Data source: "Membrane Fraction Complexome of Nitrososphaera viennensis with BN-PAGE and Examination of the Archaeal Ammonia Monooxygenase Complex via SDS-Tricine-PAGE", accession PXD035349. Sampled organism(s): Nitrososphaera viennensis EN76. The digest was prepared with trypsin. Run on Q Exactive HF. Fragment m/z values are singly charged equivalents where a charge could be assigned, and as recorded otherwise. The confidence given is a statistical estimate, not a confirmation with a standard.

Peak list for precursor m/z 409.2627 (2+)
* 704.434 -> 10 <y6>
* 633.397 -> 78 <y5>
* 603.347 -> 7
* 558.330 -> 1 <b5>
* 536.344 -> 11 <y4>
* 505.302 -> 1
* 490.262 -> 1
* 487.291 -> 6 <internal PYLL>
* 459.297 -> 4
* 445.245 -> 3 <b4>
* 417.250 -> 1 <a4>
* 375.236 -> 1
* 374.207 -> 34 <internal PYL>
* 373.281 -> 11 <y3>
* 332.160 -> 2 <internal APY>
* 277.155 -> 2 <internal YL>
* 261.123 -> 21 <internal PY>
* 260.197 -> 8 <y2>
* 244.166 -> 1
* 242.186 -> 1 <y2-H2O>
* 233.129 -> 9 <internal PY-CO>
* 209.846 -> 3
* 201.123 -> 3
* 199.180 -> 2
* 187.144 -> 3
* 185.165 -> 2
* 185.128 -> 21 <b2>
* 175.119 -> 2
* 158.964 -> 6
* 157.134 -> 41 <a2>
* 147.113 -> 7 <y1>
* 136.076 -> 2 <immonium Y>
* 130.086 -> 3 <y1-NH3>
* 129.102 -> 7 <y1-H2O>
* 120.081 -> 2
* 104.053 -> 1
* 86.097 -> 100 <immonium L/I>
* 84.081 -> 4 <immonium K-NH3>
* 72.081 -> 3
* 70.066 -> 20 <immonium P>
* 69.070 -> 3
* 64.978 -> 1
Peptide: IAPYLLK
Assignment confidence: near certain, 99%
Modifications: none
Molecular formula: C41H68N8O9
Calculated mass: 816.5109 Da
Precursor mass error: -0.1 ppm
Bonds covered: 6 of 6
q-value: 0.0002
Species: Nitrososphaera viennensis